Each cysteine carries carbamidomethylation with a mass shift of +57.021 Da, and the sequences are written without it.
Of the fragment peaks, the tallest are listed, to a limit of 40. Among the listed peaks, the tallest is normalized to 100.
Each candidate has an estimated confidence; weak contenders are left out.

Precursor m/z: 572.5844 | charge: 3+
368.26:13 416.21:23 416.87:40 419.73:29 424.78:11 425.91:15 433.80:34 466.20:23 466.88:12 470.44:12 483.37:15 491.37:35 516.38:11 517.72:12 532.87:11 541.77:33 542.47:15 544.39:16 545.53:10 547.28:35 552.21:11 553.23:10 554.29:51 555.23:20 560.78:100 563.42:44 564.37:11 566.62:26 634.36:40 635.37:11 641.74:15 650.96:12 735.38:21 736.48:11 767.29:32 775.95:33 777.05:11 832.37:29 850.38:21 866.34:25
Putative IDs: {"SYHYSEVDTSMLHF": "very strong"}
Chemical formula: C77H106N18O25S
Calculated monoisotopic mass: 1714.7297 Da
Precursor mass error: +1.0 ppm
Order not fixed by the main ion series: S1-E6, L12-H13
Fragment annotation: y(6)^2+ 368.26 | y(3) 416.21 | b(7)-H2O^2+ 424.78 | y(7)^2+ 425.91 | b(7)^2+ 433.80 | b(8)^2+ 491.37 | b(9)-H2O^2+ 532.87 | b(9)^2+ 541.77 | y(4) 547.28 | precursor-H2O^3+ 566.62 | y(5) 634.36 | y(5) isotope 635.37 | b(11)-H2O^2+ 641.74 | b(11)^2+ 650.96 | y(6) 735.38 | y(6) isotope 736.48 | b(6) 767.29 | b(13)^2+ 775.95 | y(7) 850.38 | b(7) 866.34

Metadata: Recorded for this sample: run type: standard; material: synthetic tryptic peptide pool. The mass spectrometer used was Orbitrap Fusion ETD, with CID as the fragmentation method. Low-resolution MS/MS; allow 0.5 m/z on fragment masses. These are synthetic peptides, not a digest.